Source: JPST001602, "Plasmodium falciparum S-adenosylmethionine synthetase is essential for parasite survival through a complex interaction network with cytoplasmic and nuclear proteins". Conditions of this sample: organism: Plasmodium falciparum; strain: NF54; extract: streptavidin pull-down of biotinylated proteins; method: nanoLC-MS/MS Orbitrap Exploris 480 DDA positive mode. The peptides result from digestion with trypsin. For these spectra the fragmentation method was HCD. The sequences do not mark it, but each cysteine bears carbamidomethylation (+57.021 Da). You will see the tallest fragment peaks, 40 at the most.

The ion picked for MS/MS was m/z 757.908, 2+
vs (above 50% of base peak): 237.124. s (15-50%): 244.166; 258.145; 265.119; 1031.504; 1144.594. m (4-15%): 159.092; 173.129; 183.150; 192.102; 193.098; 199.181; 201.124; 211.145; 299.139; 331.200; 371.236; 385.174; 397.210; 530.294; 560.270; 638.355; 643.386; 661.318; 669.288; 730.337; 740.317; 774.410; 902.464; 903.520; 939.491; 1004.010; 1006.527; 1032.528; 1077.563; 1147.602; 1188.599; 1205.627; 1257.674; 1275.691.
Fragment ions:
397.210  y3
560.270  y4
661.318  y5
774.410  y6
902.464  y7
1031.504  y8
1144.594  y9
1257.674  y10
258.145  b3
371.236  b4
1205.627  b11
1188.599  b11-NH3
Peptide: SGLLLEQITYSYK [near certain, 99%]
Formula: C70H111N15O22
Matched intensity: 26%
Neutral mass: 1513.801 Da
Order not fixed by the main ion series: S1-L3, Y12-K13
Likely interfering peptide: TYESLESWKDEFLIQASPK (3+, m/z 757.71): y2 244.166, b2 265.119, y3 331.200, y5 530.294, y10 1147.602, y11 1275.691